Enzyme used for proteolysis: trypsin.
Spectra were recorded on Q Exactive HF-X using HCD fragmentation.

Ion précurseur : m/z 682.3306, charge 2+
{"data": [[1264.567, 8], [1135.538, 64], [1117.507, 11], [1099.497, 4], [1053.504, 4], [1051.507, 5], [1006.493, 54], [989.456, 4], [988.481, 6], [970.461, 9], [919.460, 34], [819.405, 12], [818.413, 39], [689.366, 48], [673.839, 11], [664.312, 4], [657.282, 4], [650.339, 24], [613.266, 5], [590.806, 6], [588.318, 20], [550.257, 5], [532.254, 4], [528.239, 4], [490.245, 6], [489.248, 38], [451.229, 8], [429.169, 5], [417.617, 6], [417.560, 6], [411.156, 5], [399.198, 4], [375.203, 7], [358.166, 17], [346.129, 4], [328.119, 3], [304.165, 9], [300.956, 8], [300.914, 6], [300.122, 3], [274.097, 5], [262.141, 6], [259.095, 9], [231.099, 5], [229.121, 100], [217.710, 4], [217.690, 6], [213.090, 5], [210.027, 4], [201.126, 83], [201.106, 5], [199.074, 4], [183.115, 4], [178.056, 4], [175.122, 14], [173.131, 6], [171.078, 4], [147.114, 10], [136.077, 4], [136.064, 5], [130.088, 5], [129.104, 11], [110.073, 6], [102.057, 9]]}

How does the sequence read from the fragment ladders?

Neutral precursor mass: 1362.647 Da, from m/z 682.3306 at charge 2+.

Take water plus a proton (19.018) as the start and read the y series from the C-terminus:
y1 175.122: +156.104 = R
y2 304.165: +129.043 = E
y3 375.203: +71.038 = A
y4 489.248: +114.045 = N
y5 588.318: +99.070 = V
y6 689.366: +101.048 = T
y7 818.413: +129.047 = E
y8 919.460: +101.047 = T
y9 1006.493: +87.033 = S
y10 1135.538: +129.045 = E
Beyond the last y ion, up to the whole peptide (MH+): 228.12 = a gap that may be D + L/I, or E + V (this step gives no order)

b ladder, read from the N-terminal end, beginning with a proton (1.007):
b2 229.121: +228.114 = a gap that may be D + L/I, or E + V (this step gives no order)
b3 358.166: +129.045 = E
b(n) 989.456: +631.290 = a gap, left open
What remains between the final b ion and the whole peptide (MH+, less water)? 356.19 = a gap, left open

The steps fix [gap 228.114]ESTETVNAER, where a mass stands for residues that they leave open.

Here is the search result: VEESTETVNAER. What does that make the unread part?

Gap 228.114 -> VE (228.111)
Calculated mass 1362.626 Da; observed 1362.647 Da.

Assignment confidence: very strong
Matched peaks: 102.06 [imm(E)] | 175.12 [y1] | 201.13 [a2] | 213.09 [int(TE-18)] | 229.12 [b2] | 231.10 [int(TE)] | 259.10 [int(EE)] | 304.17 [y2] | 328.12 [int(EES-18)] | 346.13 [int(EES)] | 358.17 [b3] | 375.20 [y3] | 451.23 [y8-18(2+)] | 489.25 [y4] | 528.24 [b5-18] | 588.32 [y5] | 657.28 [b6-18] | 689.37 [y6] | 818.41 [y7] | 919.46 [y8] | 988.48 [y9-18] | 989.46 [b9] | 1006.49 [y9] | 1135.54 [y10]